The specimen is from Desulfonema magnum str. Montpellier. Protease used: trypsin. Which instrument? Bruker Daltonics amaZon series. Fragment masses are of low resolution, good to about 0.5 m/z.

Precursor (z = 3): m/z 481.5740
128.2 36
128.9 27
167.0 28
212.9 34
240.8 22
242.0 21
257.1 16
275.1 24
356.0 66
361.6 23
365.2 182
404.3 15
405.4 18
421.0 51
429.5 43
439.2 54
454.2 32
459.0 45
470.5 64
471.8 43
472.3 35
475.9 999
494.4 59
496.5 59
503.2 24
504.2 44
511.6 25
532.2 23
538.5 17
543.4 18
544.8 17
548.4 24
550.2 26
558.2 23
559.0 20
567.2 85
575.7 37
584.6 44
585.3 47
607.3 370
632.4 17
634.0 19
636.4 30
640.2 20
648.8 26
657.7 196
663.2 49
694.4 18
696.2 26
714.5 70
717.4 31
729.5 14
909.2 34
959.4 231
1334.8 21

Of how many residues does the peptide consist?
12 residues in total.

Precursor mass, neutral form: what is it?
1441.700 Da, from (m/z − 1.00728) × 3.

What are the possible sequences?
KTPEEEPEVEKK, probability 99%

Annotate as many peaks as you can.
y2 275.1
y6 2+ 365.2
y3 404.3
precursor-H2O 3+ 475.9
y8 2+ 494.4
y4 503.2
b5-H2O 567.2
b5 585.3
y10 2+ 607.3
y5 632.4
y11 2+ 657.7
b6 714.5
y6 729.5

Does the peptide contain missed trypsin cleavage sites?
missed=2; after K1 and K11.

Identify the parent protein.
Uncharacterized protein (dnm_047790, A0A975BND6), residues 204 to 215.

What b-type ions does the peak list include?
b5 and b6.

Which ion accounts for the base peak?
The ion at m/z 475.9 is precursor-H2O 3+, corresponding to the whole peptide after loss of water.